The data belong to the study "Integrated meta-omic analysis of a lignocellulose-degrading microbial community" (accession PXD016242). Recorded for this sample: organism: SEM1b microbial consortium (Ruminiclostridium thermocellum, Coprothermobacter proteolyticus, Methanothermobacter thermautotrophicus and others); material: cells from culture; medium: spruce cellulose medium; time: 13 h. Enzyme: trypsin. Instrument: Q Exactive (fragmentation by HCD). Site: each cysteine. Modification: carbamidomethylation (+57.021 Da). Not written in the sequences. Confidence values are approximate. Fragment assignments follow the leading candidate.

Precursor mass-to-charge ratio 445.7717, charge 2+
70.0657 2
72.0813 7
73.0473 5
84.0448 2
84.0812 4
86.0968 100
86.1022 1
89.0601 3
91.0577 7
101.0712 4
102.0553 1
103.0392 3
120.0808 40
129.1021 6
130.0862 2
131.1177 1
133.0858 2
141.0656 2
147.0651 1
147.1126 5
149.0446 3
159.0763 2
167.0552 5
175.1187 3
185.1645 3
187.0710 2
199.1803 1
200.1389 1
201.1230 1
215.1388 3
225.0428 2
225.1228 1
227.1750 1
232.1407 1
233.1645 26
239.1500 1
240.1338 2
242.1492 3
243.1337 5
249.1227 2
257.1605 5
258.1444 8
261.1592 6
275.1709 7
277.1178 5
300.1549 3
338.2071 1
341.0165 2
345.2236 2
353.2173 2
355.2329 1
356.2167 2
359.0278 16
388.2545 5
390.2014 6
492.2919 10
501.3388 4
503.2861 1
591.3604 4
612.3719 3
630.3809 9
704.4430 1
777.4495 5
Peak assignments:
* 84.04 = immonium E-H2O
* 84.08 = immonium K-NH3
* 86.10 = immonium L/I
* 101.07 = immonium Q
* 102.06 = immonium E
* 120.08 = immonium F
* 129.10 = y1-H2O+
* 130.09 = y1-NH3+
* 147.11 = y1+
* 199.18 = LL-CO internal
* 215.14 = EL-CO internal
* 225.12 = EL-H2O internal
* 227.18 = LL internal
* 233.16 = a2+
* 242.15 = LQ internal
* 243.13 = EL internal
* 249.12 = FE-CO internal
* 257.16 = y2-H2O+
* 258.14 = y2-NH3+
* 261.16 = b2+
* 275.17 = y2+
* 277.12 = FE internal
* 338.21 = ELL-H2O internal
* 355.23 = LLQ internal
* 356.22 = ELL internal
* 388.25 = y3+
* 390.20 = b3+
* 501.34 = y4+
* 503.29 = b4+
* 612.37 = y5-H2O+
* 630.38 = y5+
* 777.45 = y6+
Putative IDs: {"LFELLQK": 0.98}
Modifications: none
Chemical formula: C43H71N9O11
Calculated mass: 889.5273 Da
Precursor error: +1.7 ppm
Bonds covered: 6 of 6
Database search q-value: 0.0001